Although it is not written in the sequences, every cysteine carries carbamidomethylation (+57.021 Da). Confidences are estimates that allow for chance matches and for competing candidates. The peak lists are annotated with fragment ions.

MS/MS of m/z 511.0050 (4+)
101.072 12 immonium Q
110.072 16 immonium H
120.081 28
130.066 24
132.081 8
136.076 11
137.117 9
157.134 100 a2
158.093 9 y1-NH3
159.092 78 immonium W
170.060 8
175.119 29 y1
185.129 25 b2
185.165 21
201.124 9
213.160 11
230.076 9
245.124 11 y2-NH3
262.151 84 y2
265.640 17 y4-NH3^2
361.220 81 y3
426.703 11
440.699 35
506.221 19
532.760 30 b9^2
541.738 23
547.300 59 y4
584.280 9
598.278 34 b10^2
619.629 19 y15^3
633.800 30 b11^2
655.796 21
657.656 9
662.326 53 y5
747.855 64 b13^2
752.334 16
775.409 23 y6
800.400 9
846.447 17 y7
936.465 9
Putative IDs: {"ALDDDIRHQMALDWVSR": "confident"}
Formula: C87H137N27O28S; Precursor error: +3.0 ppm; Intensity explained: 73%; Source protein: LIX1-like protein (LIX1L, Q8IVB5); Protein positions: 267-283; Species: Homo sapiens; Neutral mass: 2039.991 Da

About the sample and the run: Taxonomy: Homo sapiens. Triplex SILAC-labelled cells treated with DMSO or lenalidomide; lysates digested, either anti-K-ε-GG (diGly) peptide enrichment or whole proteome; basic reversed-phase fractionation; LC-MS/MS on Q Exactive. Recorded for this sample: extract: whole proteome; method: triplex SILAC (light/medium/heavy), basic reversed-phase fractionation, Q Exactive; silac mix: light DMSO, medium lenalidomide 1 uM, heavy lenalidomide 10 uM; fraction: 11. Digest: trypsin. The data were collected using HCD fragmentation.